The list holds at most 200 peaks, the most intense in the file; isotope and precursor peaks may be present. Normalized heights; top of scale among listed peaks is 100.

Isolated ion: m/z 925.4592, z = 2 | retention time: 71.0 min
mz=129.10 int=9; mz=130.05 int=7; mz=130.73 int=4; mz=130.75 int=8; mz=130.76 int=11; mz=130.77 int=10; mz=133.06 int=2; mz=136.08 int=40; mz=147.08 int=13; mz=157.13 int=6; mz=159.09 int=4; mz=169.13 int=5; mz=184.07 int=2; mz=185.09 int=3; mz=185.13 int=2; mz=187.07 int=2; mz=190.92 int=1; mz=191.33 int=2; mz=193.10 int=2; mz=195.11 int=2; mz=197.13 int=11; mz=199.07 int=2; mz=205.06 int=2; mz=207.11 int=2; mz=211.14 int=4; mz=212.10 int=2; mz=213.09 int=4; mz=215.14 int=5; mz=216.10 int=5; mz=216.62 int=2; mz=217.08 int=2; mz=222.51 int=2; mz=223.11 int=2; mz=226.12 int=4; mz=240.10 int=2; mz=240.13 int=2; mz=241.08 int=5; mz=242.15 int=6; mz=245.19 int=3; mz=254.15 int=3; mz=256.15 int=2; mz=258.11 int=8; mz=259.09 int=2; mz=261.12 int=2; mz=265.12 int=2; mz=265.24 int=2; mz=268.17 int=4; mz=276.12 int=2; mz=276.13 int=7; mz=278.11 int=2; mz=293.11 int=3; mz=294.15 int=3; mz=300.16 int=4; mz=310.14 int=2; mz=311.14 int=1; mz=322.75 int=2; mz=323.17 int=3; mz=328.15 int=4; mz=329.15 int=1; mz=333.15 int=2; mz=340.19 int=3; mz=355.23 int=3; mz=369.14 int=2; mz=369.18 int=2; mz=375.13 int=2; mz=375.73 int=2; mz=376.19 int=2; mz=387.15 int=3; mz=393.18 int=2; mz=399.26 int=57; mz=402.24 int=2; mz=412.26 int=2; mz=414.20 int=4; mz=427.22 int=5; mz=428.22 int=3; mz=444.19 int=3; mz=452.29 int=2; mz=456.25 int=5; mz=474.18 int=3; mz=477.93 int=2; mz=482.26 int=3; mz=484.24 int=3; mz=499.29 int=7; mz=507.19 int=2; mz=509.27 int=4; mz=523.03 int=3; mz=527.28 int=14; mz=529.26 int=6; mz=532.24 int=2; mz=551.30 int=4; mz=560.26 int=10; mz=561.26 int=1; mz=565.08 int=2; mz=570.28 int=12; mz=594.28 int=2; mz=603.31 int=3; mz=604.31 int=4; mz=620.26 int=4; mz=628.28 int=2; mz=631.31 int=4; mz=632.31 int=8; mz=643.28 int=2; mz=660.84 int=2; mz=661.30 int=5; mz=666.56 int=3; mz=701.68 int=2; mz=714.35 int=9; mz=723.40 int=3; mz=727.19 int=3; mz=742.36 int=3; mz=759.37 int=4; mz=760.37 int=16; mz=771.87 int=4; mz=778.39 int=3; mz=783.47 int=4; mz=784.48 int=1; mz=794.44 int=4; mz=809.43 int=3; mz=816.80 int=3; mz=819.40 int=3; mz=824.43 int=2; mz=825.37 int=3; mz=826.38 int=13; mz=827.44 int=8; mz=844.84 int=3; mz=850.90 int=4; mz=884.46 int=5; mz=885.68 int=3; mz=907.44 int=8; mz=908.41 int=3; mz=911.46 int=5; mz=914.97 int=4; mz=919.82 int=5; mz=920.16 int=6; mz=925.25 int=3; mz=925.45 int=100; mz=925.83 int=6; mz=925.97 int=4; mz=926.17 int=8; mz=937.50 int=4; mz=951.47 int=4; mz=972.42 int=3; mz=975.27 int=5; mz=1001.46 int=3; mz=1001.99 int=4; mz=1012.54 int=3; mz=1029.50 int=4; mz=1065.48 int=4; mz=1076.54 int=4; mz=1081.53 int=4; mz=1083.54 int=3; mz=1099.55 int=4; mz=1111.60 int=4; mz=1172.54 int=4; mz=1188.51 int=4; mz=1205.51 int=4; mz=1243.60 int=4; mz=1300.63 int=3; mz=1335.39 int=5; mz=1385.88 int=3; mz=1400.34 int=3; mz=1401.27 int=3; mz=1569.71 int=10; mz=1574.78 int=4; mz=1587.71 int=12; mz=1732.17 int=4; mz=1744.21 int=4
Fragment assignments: 245.19 is y2 +LL; 1574.78 is y17; 276.13 is b2 +FQ; 714.35 is b6; 827.44 is b7 +L; 884.46 is b8 +G; 1099.55 is b11 +GGT; 1243.60 is b13 +GS; 1300.63 is b14 +G; 809.43 is b7-H2O; 1081.53 is b11-H2O; 570.28 is b12-NH3++; 1587.71 is b17-H2O; 850.90 is b18-H2O++
Proposed sequence: FQLTHSLGGGTGSGM[Oxidation]GTLL
Chance of being right: 0.90
Competing matches: none close
Modifications: oxidation on M15
Molecular formula: C79H128N22O27S
Theoretical neutral mass: 1848.9040 Da
Mass error: -0.1 ppm
Bonds covered: 8 of 18
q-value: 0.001
Measured neutral mass: 1848.904 Da
Order taken from the database: F1-Q2, L3-S6, G9-T11, G12-S13, M15-T17

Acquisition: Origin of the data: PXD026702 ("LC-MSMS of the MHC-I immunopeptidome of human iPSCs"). Sample from Homo sapiens. The sample: strain: Fibro-iPSC; material: cells; treatment: untreated; extract: MHC class I immunoprecipitation (W6/32). A protease was not used on the sample before the peptides were measured. Data acquired on Q Exactive HF.